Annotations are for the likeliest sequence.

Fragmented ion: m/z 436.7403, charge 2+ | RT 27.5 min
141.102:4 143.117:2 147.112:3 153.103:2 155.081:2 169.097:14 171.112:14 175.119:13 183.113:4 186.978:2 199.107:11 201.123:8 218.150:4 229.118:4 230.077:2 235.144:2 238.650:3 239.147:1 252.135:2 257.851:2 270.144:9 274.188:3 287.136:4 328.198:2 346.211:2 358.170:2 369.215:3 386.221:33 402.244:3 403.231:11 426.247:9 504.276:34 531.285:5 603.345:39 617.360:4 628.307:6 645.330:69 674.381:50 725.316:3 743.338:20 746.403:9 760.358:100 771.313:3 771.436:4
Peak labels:
147.11 y1
218.15 y2
346.21 y3
403.23 y4
504.28 y5
603.35 y6
674.38 y7
771.44 y8
386.22 y8^2+
199.11 b2
270.14 b3
369.22 b4
201.12 y2-NH3
328.20 y3-H2O
252.14 b3-H2O
171.11 a2
141.10 int PA-CO
169.10 int PA
287.14 int TGQ
358.17 int TGQA
Likeliest peptide: TPAVTGQAK 0.90
Mods: none; Mass error: -11.8 ppm; Matched intensity: 48%; Observed mass: 871.466 Da; Specificity: one end was not made by the enzyme; Residues whose order the peaks leave open: none

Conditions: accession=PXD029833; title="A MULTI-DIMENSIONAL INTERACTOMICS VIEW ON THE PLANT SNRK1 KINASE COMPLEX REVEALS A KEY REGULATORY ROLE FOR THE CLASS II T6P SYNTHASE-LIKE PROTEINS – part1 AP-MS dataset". The sample was taken from Arabidopsis thaliana. For digestion, trypsin was used.